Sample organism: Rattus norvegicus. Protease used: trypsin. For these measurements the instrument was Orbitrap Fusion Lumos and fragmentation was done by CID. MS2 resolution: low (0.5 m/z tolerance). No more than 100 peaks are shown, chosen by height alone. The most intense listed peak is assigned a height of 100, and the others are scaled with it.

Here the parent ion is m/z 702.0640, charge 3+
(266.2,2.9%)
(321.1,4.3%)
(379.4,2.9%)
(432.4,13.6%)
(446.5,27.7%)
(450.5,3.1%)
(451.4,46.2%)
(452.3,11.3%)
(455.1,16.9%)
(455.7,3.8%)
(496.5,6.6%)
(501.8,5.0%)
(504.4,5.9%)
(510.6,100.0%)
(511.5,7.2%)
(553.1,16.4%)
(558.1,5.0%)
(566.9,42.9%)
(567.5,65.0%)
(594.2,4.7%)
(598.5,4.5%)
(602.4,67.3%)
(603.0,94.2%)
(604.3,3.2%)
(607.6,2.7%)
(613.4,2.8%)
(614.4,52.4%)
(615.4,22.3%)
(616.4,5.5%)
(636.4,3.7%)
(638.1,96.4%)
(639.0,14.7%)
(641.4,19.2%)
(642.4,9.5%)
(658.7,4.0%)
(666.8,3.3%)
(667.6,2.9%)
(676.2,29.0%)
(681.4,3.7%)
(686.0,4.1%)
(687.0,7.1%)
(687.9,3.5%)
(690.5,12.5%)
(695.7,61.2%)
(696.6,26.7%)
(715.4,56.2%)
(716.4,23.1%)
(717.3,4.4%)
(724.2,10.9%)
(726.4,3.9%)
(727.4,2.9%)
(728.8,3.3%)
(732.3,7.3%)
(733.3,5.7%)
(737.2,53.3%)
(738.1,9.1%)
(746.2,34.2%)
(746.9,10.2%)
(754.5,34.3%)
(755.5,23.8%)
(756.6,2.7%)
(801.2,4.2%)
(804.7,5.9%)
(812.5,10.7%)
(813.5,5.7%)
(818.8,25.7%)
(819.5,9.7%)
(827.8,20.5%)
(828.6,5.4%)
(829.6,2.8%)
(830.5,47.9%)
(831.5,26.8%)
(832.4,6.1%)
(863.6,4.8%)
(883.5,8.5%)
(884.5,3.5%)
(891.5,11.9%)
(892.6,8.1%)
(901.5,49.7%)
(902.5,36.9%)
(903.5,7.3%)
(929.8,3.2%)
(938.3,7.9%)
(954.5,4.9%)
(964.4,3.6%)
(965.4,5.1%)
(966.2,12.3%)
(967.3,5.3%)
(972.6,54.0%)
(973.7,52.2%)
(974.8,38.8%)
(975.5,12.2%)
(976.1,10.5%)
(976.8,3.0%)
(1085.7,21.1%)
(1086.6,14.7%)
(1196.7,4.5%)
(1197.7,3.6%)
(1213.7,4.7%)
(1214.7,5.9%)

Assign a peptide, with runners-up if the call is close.
[+304.2071]-AQHLHQLAADTYK[+304.2071] (99%)

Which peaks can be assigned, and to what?
y1 = 451.4; y2 = 614.4; y3 = 715.4; y4 = 830.5; y5 = 901.5; y6 = 972.6; y7 = 1085.7; y8 = 1213.7; y9++ = 676.2; b2 = 504.4; b3 = 641.4; b4 = 754.5; b5 = 891.5; b5++ = 446.5; b6++ = 510.6; b7++ = 566.9; b8++ = 602.4; b9++ = 638.1; b10++ = 695.7; b11++ = 746.2; b12++ = 827.8; y4-H2O = 812.5; y5-H2O = 883.5; y6-H2O = 954.5; a3 = 613.4; y1 M+1 = 452.3; y2 M+1 = 615.4; b3 M+1 = 642.4; y3 M+1 = 716.4; y4 M+1 = 831.5; b5 M+1 = 892.6; y5 M+1 = 902.5; y7 M+1 = 1086.6